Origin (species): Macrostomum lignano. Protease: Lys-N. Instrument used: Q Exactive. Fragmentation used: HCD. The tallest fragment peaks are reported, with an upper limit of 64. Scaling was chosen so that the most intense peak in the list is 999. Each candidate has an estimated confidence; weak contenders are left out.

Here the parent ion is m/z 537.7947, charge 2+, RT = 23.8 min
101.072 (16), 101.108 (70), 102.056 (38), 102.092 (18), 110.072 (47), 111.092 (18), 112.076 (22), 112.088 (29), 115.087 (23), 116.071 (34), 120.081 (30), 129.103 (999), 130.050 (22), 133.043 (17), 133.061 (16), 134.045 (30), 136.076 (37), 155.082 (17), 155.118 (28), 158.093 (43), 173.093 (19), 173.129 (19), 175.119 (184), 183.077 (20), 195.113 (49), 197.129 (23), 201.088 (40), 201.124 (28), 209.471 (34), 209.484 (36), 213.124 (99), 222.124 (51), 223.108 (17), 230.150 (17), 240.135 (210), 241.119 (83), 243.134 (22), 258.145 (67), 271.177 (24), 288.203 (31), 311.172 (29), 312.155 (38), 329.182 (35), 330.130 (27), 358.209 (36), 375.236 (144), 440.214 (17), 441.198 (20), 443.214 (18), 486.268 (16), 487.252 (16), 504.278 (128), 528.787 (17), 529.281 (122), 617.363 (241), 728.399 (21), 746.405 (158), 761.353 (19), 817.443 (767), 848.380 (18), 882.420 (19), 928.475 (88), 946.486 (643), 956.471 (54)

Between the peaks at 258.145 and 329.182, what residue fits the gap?
The gap amounts to 71.037; the matching residue is alanine (A) at residue mass 71.037.

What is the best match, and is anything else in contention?
KEAELESLR, very strong, 99%

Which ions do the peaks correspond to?
101.11 → a1
102.06 → imm. E
112.09 → imm. R-NH3
158.09 → y1-NH3
173.09 → int(EA-CO)
173.13 → int(SL-CO)
175.12 → y1
183.08 → int(EA-H2O)
201.09 → int(EA)
201.12 → int(SL)
230.15 → a2
240.14 → b2-H2O
241.12 → b2-NH3
243.13 → int(EL)
258.15 → b2
271.18 → y2-NH3
288.20 → y2
311.17 → b3-H2O
312.16 → b3-NH3
329.18 → b3
330.13 → int(EAE)
358.21 → y3-NH3
375.24 → y3
440.21 → b4-H2O
441.20 → b4-NH3
443.21 → int(EAEL)
486.27 → y4-H2O
487.25 → y4-NH3
504.28 → y4
528.79 → precursor-H2O^2
529.28 → precursor-NH3^2
617.36 → y5
728.40 → y6-H2O
746.41 → y6
817.44 → y7
928.48 → y8-H2O
946.49 → y8

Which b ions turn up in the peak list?
b2 and b3.

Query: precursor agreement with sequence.
The computed m/z is 537.7931; the error is therefore +2.9 ppm.